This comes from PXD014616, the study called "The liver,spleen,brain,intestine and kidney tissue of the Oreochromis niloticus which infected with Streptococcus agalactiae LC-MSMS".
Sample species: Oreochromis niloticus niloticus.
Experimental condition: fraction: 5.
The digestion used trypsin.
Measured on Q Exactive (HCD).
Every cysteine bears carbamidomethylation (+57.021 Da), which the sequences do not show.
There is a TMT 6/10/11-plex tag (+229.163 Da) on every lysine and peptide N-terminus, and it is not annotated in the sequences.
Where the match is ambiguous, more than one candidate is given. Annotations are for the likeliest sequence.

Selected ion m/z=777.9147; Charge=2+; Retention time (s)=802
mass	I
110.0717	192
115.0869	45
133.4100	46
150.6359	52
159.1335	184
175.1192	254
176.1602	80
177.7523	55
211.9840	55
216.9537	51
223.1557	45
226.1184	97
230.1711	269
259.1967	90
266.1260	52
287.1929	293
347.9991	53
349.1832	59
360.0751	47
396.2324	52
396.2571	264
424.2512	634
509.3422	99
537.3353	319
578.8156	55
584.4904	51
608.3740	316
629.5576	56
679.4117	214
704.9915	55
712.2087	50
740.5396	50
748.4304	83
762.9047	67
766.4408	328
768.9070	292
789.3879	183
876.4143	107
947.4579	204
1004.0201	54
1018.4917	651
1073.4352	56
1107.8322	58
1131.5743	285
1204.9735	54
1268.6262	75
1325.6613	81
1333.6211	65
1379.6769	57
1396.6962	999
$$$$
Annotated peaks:
y(1)	175.12
y(3)	349.18
y(7)	789.39
y(8)	876.41
y(9)	947.46
y(10)	1018.49
y(11)	1131.57
y(12)	1268.63
b(1)	287.19
b(2)	424.25
b(3)	537.34
b(4)	608.37
b(5)	679.41
b(6)	766.44
b(6)-H2O	748.43
a(1)	259.20
a(2)	396.26
a(3)	509.34
precursor-H2O(2+)	768.91
internal PQ	226.12
imm. H	110.07
cleaved tag	230.17
Candidates: {"GHLAASPQQSSSR": 0.99}
PTMs: only the fixed ones
Monoisotopic mass: 1553.8113 Da
Intensity explained: 67%
Protein's organism: Oreochromis niloticus
Neutral mass: 1553.815 Da
Order not fixed by the main ion series: P7-S10